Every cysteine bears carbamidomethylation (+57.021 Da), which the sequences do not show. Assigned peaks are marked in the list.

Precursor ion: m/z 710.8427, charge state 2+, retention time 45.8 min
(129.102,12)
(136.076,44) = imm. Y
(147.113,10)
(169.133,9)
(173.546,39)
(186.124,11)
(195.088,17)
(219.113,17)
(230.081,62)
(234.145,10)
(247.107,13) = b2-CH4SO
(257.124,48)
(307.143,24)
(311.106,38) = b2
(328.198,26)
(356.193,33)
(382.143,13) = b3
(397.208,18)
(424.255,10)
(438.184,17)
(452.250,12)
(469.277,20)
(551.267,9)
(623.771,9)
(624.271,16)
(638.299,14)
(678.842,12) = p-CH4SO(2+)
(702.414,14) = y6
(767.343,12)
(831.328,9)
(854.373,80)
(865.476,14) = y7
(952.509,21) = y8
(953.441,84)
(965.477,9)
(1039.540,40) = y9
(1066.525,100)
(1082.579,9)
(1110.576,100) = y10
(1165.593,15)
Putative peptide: YM[+15.9949]ASSYLTLT[+27.9949]AR
Conf.: 0.20
Alternatives: YM[+15.9949]ASSYLT[+27.9949]LTAR - 0.20
Measured neutral mass: 1419.671 Da

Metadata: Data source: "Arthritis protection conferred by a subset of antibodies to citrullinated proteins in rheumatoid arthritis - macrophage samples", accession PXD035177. The sample analysed here came from Mus musculus. Proteins were digested with trypsin. The peptide ions were fragmented by HCD; the mass spectrometer was Orbitrap Fusion Lumos.